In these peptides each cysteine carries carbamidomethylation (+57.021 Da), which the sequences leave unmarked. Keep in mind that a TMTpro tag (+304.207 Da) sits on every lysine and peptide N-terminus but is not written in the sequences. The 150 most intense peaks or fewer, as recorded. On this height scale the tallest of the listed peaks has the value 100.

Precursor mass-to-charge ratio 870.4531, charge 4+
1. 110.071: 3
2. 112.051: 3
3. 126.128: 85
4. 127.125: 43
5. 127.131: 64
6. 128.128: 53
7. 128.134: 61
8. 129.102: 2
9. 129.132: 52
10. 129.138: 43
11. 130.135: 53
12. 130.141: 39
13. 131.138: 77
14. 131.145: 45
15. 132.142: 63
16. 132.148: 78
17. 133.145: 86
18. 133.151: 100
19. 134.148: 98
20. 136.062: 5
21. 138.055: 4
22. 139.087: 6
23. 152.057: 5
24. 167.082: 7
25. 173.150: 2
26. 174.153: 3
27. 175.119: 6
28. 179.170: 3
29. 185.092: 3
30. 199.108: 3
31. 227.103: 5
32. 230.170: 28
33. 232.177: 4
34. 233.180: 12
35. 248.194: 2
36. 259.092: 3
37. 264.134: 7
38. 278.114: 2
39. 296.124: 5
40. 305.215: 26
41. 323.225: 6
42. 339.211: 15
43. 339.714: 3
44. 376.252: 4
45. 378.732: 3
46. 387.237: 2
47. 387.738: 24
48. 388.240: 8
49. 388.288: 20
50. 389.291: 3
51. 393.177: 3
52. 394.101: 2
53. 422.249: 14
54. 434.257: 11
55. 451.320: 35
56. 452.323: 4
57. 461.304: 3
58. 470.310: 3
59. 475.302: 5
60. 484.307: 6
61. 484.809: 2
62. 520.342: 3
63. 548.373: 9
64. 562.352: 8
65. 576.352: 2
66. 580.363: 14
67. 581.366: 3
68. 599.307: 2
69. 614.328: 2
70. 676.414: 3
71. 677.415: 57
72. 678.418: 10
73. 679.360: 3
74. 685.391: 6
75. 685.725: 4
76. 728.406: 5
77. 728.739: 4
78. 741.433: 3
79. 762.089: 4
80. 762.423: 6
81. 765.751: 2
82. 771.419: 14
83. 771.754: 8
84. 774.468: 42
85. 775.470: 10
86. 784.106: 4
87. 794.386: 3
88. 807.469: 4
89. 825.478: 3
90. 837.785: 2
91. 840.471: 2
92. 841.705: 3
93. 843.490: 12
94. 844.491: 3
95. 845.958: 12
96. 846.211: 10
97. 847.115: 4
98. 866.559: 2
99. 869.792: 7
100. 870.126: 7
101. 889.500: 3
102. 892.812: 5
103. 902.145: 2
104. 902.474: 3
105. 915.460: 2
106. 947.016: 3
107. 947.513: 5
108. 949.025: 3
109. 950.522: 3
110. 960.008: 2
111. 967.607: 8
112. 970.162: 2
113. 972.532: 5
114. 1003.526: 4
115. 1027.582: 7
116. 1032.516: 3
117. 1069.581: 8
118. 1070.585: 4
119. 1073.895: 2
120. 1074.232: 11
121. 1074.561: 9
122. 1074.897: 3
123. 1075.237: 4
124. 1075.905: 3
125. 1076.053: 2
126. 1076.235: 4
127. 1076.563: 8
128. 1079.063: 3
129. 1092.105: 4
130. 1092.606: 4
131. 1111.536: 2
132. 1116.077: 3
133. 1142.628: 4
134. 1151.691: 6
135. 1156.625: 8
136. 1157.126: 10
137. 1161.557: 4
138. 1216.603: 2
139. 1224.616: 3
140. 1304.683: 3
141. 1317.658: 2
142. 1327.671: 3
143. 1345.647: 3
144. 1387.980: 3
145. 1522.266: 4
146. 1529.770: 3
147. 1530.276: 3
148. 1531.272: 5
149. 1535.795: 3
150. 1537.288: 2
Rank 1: EKTPSPKEEDEEPES[Phospho]PPEK
Confidence in the match: 0.99
Other possibilities: -
Mods: phosphorylation on S15; Precursor error: -2.2 ppm; Share of listed intensity explained: 81%; Taxon: Homo sapiens; Stretches of unproven order: P4-S5, P6-D10, P13-S15
Peak assignments: 126.128 [reporter ion], 127.125 [reporter ion], 127.131 [reporter ion], 128.128 [reporter ion], 128.134 [reporter ion], 129.132 [reporter ion], 129.138 [reporter ion], 130.135 [reporter ion], 130.141 [reporter ion], 131.138 [reporter ion], 131.145 [reporter ion], 132.142 [reporter ion], 132.148 [reporter ion], 133.145 [reporter ion], 133.151 [reporter ion], 134.148 [reporter ion], 167.082 [int PS-H2O], 185.092 [int PS], 199.108 [int TP], 227.103 [int EP], 259.092 [int EE], 305.215 [intact tag], 339.211 [y3++], 339.714 [y3++ isotope], 378.732 [y4-H2O++], 387.738 [y4++], 388.240 [y4++ isotope], 394.101 [int PES[Phospho]], 422.249 [y5-H3PO4++], 434.257 [b1+], 451.320 [y1+], 452.323 [y1+ isotope], 475.302 [b3-H2O++], 484.307 [b3++], 484.809 [b3++ isotope], 562.352 [y2-H2O+], 576.352 [b5++], 580.363 [y2+], 581.366 [y2+ isotope], 677.415 [y3+], 678.418 [y3+ isotope], 685.391 [b10+++], 685.725 [b10+++ isotope], 728.406 [b11+++], 728.739 [b11+++ isotope], 771.419 [b12+++], 771.754 [b12+++ isotope], 774.468 [y4+], 775.470 [y4+ isotope], 843.490 [y5-H3PO4+], 844.491 [y5-H3PO4+ isotope], 845.958 [precursor-H3PO4++++], 846.211 [precursor-H3PO4++++ isotope], 866.559 [b2+], 967.607 [b3+], 972.532 [y6-H3PO4+], 1027.582 [b10++], 1032.516 [int PKEEDE], 1069.581 [y7-H3PO4+], 1070.585 [y7-H3PO4+ isotope], 1092.105 [b11++], 1092.606 [b11++ isotope], 1151.691 [b5+], 1156.625 [b12++], 1157.126 [b12++ isotope], 1327.671 [y9-H3PO4+]

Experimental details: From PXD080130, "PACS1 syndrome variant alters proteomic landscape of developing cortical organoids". Material from Homo sapiens was analysed. Recorded for this sample: material: cortical organoids. Protein cleavage by trypsin. Measured on Orbitrap Fusion Lumos (HCD).